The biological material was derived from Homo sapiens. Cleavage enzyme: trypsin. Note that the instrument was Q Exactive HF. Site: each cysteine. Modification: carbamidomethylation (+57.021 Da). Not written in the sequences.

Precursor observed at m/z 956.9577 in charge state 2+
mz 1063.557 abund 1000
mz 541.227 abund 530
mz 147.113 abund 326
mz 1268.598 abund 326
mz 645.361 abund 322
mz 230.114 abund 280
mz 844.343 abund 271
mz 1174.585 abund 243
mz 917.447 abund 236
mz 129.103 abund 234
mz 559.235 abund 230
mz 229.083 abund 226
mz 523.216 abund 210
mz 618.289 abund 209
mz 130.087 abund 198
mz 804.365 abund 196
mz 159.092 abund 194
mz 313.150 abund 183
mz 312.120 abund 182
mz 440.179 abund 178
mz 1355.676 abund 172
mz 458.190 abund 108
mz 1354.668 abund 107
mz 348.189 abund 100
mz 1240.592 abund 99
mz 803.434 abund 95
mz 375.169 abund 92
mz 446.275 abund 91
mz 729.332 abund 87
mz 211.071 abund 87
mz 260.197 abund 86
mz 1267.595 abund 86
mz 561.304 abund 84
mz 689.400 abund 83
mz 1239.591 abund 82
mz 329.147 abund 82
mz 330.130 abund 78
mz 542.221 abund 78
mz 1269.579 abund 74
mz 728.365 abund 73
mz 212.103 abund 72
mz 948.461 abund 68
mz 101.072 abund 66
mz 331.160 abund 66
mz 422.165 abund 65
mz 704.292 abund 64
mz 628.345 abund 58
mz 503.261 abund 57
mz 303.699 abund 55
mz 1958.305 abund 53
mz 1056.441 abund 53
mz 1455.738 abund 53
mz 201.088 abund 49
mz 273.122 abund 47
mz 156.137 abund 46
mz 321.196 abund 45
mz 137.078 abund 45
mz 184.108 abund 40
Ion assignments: 101.072 immonium Q, 129.103 y1-H2O, 130.087 y1-NH3, 147.113 y1, 159.092 immonium W, 201.088 a2, 211.071 b2-H2O, 212.103 int TQ-H2O, 229.083 b2, 230.114 int TQ, 260.197 y2, 312.120 b3-H2O, 313.150 int TQT-H2O, 330.130 b3, 331.160 int TQT, 375.169 int PYN, 440.179 b4-H2O, 446.275 y3, 458.190 b4, 503.261 int PYNK, 541.227 b5-H2O, 559.235 b5, 561.304 y4, 618.289 int PYNKD, 689.400 y5, 704.292 b6-H2O, 728.365 y11 2+, 803.434 y6, 804.365 int PYNKDW, 1063.557 y8, 1174.585 y9-NH3, 1354.668 y10, 1355.676 y10 13C, 1455.738 y11
Top candidate: [Acetyl]-ADTQTYQPYNKDWIK
Confidence: 90%
Explained intensity: 69% | Bond coverage: 11 of 14 | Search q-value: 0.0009 | From protein: Enhancer of rudimentary homolog (ERH, P84090) | Precursor neutral mass: 1911.901 Da